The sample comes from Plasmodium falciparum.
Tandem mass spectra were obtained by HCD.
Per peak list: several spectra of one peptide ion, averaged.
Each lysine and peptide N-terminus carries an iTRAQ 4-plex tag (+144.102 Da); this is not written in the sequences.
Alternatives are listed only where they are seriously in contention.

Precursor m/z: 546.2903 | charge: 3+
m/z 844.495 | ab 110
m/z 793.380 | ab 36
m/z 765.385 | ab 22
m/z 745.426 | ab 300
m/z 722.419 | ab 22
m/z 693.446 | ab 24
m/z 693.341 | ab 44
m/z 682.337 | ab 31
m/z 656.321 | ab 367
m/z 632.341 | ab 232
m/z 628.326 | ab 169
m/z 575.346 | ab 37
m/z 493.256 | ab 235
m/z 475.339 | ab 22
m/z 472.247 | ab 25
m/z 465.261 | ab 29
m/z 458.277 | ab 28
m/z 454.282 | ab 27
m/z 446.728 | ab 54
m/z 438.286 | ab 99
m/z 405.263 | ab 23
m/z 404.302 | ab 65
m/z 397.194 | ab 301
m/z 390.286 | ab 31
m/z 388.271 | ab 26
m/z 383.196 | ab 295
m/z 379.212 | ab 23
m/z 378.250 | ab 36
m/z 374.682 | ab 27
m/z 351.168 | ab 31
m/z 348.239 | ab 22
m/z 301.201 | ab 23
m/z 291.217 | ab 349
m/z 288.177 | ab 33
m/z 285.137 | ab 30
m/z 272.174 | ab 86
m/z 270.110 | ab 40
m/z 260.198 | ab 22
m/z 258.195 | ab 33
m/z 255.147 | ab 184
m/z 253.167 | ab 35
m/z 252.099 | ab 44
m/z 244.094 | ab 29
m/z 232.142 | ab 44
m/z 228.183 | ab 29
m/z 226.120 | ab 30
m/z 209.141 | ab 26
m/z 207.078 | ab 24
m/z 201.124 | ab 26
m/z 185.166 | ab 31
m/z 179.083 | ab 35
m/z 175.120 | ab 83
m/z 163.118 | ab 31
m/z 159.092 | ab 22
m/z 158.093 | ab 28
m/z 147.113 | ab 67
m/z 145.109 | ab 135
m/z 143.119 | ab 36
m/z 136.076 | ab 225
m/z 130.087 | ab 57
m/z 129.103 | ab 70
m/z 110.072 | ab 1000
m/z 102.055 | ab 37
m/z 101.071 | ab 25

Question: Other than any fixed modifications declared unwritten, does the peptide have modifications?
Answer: No modifications to list.

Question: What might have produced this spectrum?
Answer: SFNYHVLSSSVPR (very strong)

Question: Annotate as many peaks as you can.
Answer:
175.120	y1
272.174	y2
458.277	y4
632.341	y6
745.426	y7
844.495	y8
232.142	b1
379.212	b2
493.256	b3
656.321	b4
793.380	b5
397.194	b5^2+
446.728	b6^2+
158.093	y1-17
255.147	y2-17
465.261	a3
628.326	a4
765.385	a5
201.124	int LS
110.072	immonium H
136.076	immonium Y
145.109	tag ion

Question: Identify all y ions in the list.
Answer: y1, y2, y4, y6, y7 and y8.

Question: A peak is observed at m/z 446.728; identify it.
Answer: Assignment for m/z 446.728: b6^2+, i.e. the first 6 residues (SFNYHV), charge 2+.